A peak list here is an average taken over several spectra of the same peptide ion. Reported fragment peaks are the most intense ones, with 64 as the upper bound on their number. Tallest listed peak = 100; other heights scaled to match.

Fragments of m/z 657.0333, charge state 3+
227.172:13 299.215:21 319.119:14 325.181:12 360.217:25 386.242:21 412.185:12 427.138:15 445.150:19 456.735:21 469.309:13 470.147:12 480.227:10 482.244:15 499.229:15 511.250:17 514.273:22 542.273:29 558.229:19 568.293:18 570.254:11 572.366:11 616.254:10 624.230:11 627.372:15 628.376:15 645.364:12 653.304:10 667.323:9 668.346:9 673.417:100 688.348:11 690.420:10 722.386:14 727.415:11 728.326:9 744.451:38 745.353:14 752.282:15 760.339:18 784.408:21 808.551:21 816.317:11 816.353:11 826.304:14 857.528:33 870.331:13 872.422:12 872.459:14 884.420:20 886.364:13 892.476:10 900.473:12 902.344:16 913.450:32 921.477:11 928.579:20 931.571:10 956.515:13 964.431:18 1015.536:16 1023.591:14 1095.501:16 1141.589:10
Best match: IIAEDIEQEALATLVVNK, very strong
Modifications: none
Intensity explained: 32%
Interpreted peaks: 227.172 b2 | 360.217 y3 | 514.273 a5 | 542.273 b5 | 572.366 y5 | 673.417 y6 | 727.415 y7-17 | 744.451 y7 | 784.408 b7 | 857.528 y8 | 928.579 y9 | 1095.501 b10-17

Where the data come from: Biological source: Zea mays. MS/MS fragmentation: CID.